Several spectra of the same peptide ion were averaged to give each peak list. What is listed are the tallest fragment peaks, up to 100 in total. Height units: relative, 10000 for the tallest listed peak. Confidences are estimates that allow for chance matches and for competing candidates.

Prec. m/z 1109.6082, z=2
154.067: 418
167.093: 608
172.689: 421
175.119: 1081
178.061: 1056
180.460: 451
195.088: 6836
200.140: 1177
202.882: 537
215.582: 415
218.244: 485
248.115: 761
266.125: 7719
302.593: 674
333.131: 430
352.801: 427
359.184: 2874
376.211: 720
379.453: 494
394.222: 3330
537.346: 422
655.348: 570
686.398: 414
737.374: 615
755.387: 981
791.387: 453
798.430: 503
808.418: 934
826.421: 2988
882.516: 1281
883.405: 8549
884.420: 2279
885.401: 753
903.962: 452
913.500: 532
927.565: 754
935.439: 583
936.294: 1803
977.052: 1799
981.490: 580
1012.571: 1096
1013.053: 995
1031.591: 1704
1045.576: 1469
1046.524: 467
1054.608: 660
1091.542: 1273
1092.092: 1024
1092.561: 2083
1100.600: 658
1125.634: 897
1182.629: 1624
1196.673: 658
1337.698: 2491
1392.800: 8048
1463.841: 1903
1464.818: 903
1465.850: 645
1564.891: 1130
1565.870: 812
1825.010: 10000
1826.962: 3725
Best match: GHAKPYTAPVAATAPVAASGPKR
Certainty: high, 99%
Competing matches: none
Mods: none
Chemical formula: C99H160N30O28
Bond coverage: 12 of 22
Residues whose order the peaks leave open: G1-H2, P5-Y6, P9-V10, T13-A14, P15-V16, A17-K22
Peak assignments: 167.093: a2 | 175.119: y1 | 195.088: b2 | 200.140: int. AK | 248.115: b3-H2O | 266.125: b3 | 376.211: b4-H2O | 394.222: b4 | 686.398: y7 | 737.374: b7-H2O | 755.387: b7 | 798.430: a8 | 808.418: b8-H2O | 826.421: b8 | 882.516: y9 | 977.052: y20++ | 1012.571: y21++ | 1054.608: y11 | 1100.600: p-H2O++ | 1125.634: y12 | 1196.673: y13 | 1392.800: y15 | 1463.841: y16 | 1564.891: y17 | 1565.870: y17 isotope | 1825.010: y19

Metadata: Derived from Escherichia coli. The fragments were produced by HCD.